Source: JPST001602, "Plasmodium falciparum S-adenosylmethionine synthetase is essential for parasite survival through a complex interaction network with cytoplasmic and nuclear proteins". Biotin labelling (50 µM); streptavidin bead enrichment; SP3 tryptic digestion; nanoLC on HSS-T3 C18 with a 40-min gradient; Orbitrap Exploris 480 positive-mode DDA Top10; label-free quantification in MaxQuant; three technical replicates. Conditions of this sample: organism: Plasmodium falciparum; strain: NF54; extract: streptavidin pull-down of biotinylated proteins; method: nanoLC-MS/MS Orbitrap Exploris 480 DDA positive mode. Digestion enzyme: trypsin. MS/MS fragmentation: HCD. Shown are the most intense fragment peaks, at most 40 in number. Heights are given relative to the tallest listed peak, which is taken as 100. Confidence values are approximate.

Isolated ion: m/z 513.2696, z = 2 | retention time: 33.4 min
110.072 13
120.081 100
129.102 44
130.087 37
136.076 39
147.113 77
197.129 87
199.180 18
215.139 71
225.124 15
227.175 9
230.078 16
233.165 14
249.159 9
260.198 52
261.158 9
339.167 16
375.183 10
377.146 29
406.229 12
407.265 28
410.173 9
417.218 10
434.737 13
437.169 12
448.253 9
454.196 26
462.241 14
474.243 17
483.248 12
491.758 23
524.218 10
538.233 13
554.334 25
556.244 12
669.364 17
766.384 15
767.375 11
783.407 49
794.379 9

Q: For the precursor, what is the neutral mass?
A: The expression (m/z − 1.00728) × 2 evaluates to 1024.525 Da.

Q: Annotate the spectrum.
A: {"147.113": "y1", "260.198": "y2", "407.265": "y3", "554.334": "y4", "669.364": "y5", "783.407": "y6", "129.102": "y1-H2O", "130.087": "y1-NH3", "766.384": "y6-NH3", "225.124": "b2-H2O", "339.167": "b3-H2O", "454.196": "b4-H2O", "215.139": "a2", "230.078": "int. ND", "233.165": "int. FL-CO", "261.158": "int. FL", "377.146": "int. NDF", "410.173": "int. DFF", "524.218": "int. NDFF", "120.081": "F immonium"}

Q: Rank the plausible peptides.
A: ELNDFFLK (confidence 99%)

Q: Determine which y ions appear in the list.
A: y1, y2, y3, y4, y5 and y6.

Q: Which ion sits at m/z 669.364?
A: Assignment for m/z 669.364: y5, i.e. the last 5 residues (DFFLK), charge 1+.

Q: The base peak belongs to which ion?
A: The ion F immonium accounts for m/z 120.081: the immonium ion of phenylalanine.